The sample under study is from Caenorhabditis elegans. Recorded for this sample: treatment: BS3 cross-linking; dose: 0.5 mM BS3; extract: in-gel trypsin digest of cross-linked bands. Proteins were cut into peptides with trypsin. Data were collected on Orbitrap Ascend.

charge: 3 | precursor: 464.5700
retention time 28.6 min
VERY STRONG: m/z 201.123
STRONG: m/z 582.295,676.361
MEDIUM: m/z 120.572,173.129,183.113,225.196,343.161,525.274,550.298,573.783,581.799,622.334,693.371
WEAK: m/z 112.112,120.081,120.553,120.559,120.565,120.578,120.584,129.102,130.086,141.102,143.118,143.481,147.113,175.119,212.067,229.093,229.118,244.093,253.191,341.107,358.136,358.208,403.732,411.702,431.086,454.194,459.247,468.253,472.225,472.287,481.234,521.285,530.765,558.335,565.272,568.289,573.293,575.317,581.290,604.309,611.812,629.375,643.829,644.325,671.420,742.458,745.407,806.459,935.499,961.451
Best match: DLNNQ(+0.98)LATAM(+15.99)RK, probability 98%
Modified residues: deamidation on Q5 and oxidation on M10 | Formula: C56H98N18O21S | Calculated mass: 1390.6875 Da | Precursor error: +0.5 ppm | Explained intensity: 57% | Backbone bonds with an ion: 8 of 11 | Neutral mass: 1390.688 Da | Order not fixed by the main ion series: D1-L2, A9-R11
Fragment matches: y1 at 147.11, y4 at 521.29, y5 at 622.33, y6 at 693.37, y7 at 806.46, y7++ at 403.73, y8 at 935.50, y8++ at 468.25, y9++ at 525.27, y10++ at 582.30, b2 at 229.12, b3 at 343.16, y1-H2O at 129.10, y1-NH3 at 130.09, y5-CH4SO at 558.34, y6-CH4SO at 629.38, y7-CH4SO at 742.46, y8-H2O++ at 459.25, y10-CH4SO++ at 550.30, y10-H2O++ at 573.29, y10-NH3++ at 573.78, a2 at 201.12, internal NN at 229.09, internal NQ(+0.98) at 244.09, internal NNQ(+0.98) at 358.14